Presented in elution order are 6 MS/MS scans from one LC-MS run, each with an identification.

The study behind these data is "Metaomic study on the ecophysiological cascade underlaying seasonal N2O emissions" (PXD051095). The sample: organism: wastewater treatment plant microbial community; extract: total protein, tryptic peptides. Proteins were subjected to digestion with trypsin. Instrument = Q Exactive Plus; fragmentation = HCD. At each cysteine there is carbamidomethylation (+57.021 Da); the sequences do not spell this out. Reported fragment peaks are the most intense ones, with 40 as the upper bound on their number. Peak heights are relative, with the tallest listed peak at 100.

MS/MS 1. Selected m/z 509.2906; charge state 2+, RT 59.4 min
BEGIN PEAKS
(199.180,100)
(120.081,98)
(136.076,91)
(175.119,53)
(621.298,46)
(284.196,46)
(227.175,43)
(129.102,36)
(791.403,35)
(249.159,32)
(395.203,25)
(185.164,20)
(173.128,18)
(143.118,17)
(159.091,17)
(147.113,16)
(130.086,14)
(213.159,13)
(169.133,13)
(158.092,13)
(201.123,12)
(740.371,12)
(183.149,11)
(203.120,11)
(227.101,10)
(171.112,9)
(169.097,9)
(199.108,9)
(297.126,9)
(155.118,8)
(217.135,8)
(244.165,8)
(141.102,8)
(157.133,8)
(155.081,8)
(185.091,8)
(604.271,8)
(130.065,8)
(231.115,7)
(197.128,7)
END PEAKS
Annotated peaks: 136.076: imm(Y), 143.118: LG-CO internal, 158.092: y1-NH3, 171.112: LG internal, 175.119: y1, 199.108: PE-CO internal, 199.180: a2, 227.101: PE internal, 227.175: b2, 284.196: b3, 395.203: y3, 604.271: y5-NH3, 621.298: y5, 791.403: y7
Shortlist:
1. ILGLPEGYR [95%]
Modifications: none
Monoisotopic mass: 1016.5655 Da

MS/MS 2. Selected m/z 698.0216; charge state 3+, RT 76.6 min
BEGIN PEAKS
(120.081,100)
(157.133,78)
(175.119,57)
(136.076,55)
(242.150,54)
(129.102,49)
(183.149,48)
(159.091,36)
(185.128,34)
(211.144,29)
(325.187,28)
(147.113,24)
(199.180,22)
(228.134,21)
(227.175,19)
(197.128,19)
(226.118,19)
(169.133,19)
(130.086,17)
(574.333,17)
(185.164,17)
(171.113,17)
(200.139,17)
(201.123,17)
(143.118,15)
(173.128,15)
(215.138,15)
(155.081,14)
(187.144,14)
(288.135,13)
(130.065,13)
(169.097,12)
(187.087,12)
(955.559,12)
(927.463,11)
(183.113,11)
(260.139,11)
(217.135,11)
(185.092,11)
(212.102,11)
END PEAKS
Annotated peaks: 157.133: a2, 159.091: imm(W), 175.119: y1, 185.128: b2, 226.118: GAP internal, 242.150: b3, 325.187: PIN internal, 574.333: y5, 927.463: y8
Shortlist:
1. AIGAPINIWNDHTDALSQR [90%]
Modifications: none
Monoisotopic mass: 2091.0498 Da
Source protein: Pyruvate ferredoxin oxidoreductase (porA, A0ABX1TWP1)

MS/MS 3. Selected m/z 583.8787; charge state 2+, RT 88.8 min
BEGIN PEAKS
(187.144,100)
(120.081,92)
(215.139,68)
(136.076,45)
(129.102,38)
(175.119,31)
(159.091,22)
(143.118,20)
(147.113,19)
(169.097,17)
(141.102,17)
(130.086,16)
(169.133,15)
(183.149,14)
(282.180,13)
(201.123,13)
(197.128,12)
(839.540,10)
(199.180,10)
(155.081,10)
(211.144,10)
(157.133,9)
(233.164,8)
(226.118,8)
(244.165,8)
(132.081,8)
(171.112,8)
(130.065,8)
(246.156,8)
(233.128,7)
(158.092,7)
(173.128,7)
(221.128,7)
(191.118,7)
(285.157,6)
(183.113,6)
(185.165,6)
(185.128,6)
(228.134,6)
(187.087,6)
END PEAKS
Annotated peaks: 129.102: y1-H2O, 130.086: y1-NH3, 147.113: y1, 187.144: a2, 197.128: b2-H2O, 215.139: b2, 282.180: LPA internal, 839.540: y8
Shortlist:
1. TLLPALVQALK [90%]
Modifications: none
Monoisotopic mass: 1165.7434 Da

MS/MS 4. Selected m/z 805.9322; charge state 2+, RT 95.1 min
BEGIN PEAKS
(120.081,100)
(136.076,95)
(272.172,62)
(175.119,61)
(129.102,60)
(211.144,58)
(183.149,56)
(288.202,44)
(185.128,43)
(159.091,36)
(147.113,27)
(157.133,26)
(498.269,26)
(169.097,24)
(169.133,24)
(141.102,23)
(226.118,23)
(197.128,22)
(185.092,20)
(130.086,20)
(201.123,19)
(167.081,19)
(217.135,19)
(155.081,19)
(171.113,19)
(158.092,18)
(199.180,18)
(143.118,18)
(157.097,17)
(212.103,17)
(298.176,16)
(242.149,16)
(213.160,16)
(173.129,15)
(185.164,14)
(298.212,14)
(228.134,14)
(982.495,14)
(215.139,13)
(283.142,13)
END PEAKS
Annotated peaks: 157.133: a2, 158.092: y1-NH3, 175.119: y1, 185.128: b2, 272.172: y2, 298.212: b3, 498.269: y4, 982.495: b10-H2O
Shortlist:
1. LAILDSMNAALPEPR [90%]
Modifications: none
Monoisotopic mass: 1609.8498 Da
Source protein: Polyribonucleotide nucleotidyltransferase (pnpA, R4YZK4)

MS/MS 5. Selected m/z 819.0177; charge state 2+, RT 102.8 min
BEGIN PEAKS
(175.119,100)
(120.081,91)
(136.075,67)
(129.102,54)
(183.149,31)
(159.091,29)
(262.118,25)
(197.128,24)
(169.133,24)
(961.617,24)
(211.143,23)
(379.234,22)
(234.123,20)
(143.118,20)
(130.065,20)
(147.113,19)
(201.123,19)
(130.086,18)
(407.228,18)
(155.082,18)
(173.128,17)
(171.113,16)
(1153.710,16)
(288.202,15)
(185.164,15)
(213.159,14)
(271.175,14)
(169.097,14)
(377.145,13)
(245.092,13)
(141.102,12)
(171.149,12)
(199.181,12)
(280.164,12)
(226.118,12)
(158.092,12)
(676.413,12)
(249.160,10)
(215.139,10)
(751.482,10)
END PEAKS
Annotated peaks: 158.092: y1-NH3, 175.119: y1, 271.175: y2-NH3, 280.164: a3, 288.202: y2, 379.234: a4, 407.228: b4, 676.413: b6, 751.482: y7, 961.617: y9, 1153.710: b11
Shortlist:
1. (pyro)-QPVVLRPLPGLPVIR [90%]
Modifications: cyclisation to pyroglutamate on the N-terminus
Monoisotopic mass: 1636.0188 Da

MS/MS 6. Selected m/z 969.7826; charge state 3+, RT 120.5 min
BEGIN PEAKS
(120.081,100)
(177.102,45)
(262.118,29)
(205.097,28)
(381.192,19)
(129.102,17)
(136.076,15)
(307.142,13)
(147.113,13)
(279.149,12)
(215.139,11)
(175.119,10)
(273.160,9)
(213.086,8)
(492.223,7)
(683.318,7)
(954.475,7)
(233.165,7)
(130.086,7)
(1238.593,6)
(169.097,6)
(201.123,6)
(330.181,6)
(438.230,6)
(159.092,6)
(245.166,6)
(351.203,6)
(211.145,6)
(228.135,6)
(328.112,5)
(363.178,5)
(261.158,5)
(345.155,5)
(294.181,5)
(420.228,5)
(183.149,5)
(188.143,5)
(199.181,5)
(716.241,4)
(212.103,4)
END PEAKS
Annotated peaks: 120.081: imm(F), 129.102: y1-H2O, 130.086: y1-NH3, 147.113: y1, 177.102: a2, 205.097: b2, 213.086: PD internal, 215.139: IT internal, 228.135: IN internal, 233.165: FI-CO internal, 261.158: FI internal, 262.118: b3, 294.181: y2, 328.112: PDD internal, 351.203: y3, 420.228: y4-H2O, 438.230: y4, 683.318: y6, 954.475: y9, 1238.593: y11
Shortlist:
1. GFGFITPDDGSEDLFAHFSAINMSGFK [90%]
Modifications: none
Monoisotopic mass: 2906.3221 Da
Source protein: Cold shock-like protein CspA (C8R28_1001111, A0A0S3AGH0)